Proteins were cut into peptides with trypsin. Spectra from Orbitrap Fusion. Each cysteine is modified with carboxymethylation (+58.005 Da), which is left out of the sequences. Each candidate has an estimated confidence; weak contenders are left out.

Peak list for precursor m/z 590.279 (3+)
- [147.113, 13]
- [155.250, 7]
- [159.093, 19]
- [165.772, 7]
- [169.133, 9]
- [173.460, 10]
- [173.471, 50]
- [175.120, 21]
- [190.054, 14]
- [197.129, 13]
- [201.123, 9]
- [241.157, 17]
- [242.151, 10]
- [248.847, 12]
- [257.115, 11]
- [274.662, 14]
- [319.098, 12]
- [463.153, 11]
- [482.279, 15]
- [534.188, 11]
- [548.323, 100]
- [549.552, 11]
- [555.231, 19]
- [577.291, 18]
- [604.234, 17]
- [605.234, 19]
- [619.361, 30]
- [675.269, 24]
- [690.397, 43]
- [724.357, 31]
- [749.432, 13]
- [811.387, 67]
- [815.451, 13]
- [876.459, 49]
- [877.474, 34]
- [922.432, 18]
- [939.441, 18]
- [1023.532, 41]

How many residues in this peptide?
It contains 16 residues.

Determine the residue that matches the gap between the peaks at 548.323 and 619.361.
gap=71.038; residue=alanine (A); residue mass=71.037

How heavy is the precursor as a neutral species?
Neutral mass = 3 × (m/z − 1.00728) = 1767.815 Da.

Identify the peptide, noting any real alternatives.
{"[Acetyl]-VDAEM[Oxidation]AAFGEAAPYLR": "confident"}

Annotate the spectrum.
175.120 y1; 257.115 b2; 274.662 y4^2; 463.153 internal-DAEM[Oxidation]; 548.323 y4; 604.234 b5; 619.361 y5; 675.269 b6; 690.397 y6; 876.459 y8; 1023.532 y9

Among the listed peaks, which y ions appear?
y1, y4, y5, y6, y8 and y9.

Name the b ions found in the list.
b2, b5 and b6.

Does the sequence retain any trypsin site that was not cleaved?
None.